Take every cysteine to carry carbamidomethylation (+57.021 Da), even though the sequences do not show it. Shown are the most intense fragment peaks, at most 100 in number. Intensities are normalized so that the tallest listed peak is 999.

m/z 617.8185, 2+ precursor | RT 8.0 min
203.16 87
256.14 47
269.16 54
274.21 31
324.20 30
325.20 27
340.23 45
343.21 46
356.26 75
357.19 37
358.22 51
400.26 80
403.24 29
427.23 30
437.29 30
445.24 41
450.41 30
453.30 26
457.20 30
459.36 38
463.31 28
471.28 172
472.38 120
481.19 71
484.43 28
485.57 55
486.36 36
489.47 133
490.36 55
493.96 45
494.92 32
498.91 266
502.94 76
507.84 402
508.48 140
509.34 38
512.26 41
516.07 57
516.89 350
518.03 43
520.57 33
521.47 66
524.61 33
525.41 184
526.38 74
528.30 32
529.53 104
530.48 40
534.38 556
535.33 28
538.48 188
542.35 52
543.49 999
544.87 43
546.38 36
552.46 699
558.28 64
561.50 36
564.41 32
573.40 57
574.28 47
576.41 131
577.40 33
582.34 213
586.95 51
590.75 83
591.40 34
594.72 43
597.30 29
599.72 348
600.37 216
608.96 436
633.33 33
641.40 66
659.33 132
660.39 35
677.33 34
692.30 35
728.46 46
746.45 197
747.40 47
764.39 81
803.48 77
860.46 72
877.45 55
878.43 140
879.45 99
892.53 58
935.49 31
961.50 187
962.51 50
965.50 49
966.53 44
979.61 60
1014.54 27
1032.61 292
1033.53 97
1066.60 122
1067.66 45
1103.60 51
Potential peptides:
- APSSKSTSGGTAAL, 0.99
Chemical formula: C50H87N15O21
Calculated monoisotopic mass: 1233.6201 Da
Labelled peaks:
  203.16 y2
  274.21 y3
  343.21 b4
  453.30 b5-H2O
  471.28 b5
  489.47 y6
  516.89 b12^2+
  543.49 b13-H2O^2+
  552.46 b13^2+
  576.41 y7
  577.40 y7 M+1
  582.34 y13^2+
  608.96 precursor-H2O^2+
  641.40 b7-H2O
  659.33 b7
  660.39 b7 M+1
  677.33 y8
  728.46 b8-H2O
  746.45 b8
  747.40 b8 M+1
  764.39 y9
  803.48 b9
  860.46 b10
  892.53 y10
  961.50 b11
  979.61 y11
  1014.54 b12-H2O
  1032.61 b12
  1033.53 b12 M+1
  1066.60 y12
  1067.66 y12 M+1
  1103.60 b13

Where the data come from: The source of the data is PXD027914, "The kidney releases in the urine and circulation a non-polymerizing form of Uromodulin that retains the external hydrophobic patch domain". In terms of species, the sample is from Homo sapiens. Experimental condition: method: Orbitrap Fusion Lumos, chymotrypsin digest, CID. Enzyme used for proteolysis: chymotrypsin. Ion dissociation was performed by CID. Fragment masses are of low resolution, good to about 0.5 m/z.